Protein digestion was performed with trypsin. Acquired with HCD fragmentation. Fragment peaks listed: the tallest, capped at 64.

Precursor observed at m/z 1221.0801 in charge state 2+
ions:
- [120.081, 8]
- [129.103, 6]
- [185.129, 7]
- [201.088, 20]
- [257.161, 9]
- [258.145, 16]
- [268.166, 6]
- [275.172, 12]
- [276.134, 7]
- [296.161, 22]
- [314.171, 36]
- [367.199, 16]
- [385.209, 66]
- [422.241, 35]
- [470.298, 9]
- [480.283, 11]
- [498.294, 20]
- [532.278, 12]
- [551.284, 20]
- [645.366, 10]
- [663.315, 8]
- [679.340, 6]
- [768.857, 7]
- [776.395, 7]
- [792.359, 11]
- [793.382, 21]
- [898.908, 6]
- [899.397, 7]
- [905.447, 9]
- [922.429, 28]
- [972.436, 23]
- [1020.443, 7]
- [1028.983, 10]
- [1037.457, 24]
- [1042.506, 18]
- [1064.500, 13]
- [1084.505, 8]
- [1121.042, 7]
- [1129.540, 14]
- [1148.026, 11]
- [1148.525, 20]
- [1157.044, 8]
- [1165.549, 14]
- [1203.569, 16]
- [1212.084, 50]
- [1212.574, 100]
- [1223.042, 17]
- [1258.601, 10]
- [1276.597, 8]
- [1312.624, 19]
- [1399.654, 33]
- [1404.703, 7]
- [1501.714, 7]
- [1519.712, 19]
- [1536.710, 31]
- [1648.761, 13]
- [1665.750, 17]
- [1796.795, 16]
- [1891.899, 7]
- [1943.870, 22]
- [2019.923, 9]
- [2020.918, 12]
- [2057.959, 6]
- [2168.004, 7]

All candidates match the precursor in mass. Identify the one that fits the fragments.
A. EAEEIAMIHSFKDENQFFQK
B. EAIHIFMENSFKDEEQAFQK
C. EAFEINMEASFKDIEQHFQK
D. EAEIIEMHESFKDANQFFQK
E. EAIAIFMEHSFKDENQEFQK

Result: E, EAIAIFMEHSFKDENQEFQK. b and y ions with a match: 8 for A, 8 for B, 6 for C, 6 for D and 34 for E.

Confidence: 0.99
Fragment annotation: 275.17 [y2], 422.24 [y3], 551.28 [y4], 679.34 [y5], 793.38 [y6], 922.43 [y7], 1037.46 [y8], 1165.55 [y9], 1312.62 [y10], 1399.65 [y11], 1536.71 [y12], 768.86 [y12^2], 1665.75 [y13], 1796.80 [y14], 898.91 [y14^2], 1943.87 [y15], 972.44 [y15^2], 1028.98 [y16^2], 1064.50 [y17^2], 1121.04 [y18^2], 201.09 [b2], 314.17 [b3], 385.21 [b4], 498.29 [b5], 645.37 [b6], 776.40 [b7], 905.45 [b8], 1042.51 [b9], 1129.54 [b10], 1276.60 [b11], 1404.70 [b12], 1648.76 [b14], 2019.92 [b17], 1148.03 [b19^2], 129.10 [y1-H2O], 257.16 [y2-H2O], 258.15 [y2-NH3], 1148.53 [y9-NH3], 296.16 [b3-H2O], 367.20 [b4-H2O], 480.28 [b5-H2O], 1258.60 [b11-H2O], 1501.71 [b13-H2O], 470.30 [a5], 1212.08 [precursor-H2O^2], 1212.57 [precursor-NH3^2], 185.13 [AI internal], 276.13 [FQ internal], 120.08 [imm. F], 2020.92 [b17 isotope]